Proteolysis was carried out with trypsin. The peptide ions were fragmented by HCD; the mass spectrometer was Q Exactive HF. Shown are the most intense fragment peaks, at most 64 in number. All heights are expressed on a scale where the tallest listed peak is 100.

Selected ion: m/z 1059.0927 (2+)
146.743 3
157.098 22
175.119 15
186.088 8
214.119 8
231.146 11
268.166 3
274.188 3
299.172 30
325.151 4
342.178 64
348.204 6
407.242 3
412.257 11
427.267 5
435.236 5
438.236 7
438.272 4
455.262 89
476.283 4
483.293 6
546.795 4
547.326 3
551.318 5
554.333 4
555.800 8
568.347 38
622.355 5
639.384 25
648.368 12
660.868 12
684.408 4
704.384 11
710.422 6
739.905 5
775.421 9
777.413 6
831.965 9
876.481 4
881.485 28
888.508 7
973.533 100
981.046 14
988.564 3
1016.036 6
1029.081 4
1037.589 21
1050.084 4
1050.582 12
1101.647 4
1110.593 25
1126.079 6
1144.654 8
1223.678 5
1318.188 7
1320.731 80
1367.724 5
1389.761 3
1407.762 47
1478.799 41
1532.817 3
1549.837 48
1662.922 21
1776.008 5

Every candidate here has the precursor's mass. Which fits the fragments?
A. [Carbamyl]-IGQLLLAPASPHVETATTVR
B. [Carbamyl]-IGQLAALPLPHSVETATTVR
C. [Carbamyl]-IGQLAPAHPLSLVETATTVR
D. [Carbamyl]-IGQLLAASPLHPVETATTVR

[Carbamyl]-IGQLLAASPLHPVETATTVR (D). Matched b and y ions by option: 21 for A, 19 for B, 16 for C and 32 for D.

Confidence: 85%
Interpreted peaks: 175.119 [y1], 274.188 [y2], 476.283 [y4], 547.326 [y5], 648.368 [y6], 777.413 [y7], 876.481 [y8], 973.533 [y9], 1110.593 [y10], 555.800 [y10^2], 1223.678 [y11], 1320.731 [y12], 660.868 [y12^2], 1407.762 [y13], 704.384 [y13^2], 1478.799 [y14], 739.905 [y14^2], 1549.837 [y15], 775.421 [y15^2], 1662.922 [y16], 831.965 [y16^2], 1776.008 [y17], 888.508 [y17^2], 981.046 [y19^2], 157.098 [b1], 214.119 [b2], 342.178 [b3], 455.262 [b4], 568.347 [b5], 639.384 [b6], 710.422 [b7], 1144.654 [b11], 546.795 [y10-H2O^2], 1389.761 [y13-H2O], 1532.817 [y15-NH3], 325.151 [b3-NH3], 438.236 [b4-NH3], 551.318 [b5-NH3], 622.355 [b6-NH3], 427.267 [a4], 1050.084 [precursor-H2O^2], 1050.582 [precursor-NH3^2], 186.088 [internal GQ], 299.172 [internal GQL], 348.204 [internal PLH], 412.257 [internal GQLL], 435.236 [internal SPLH]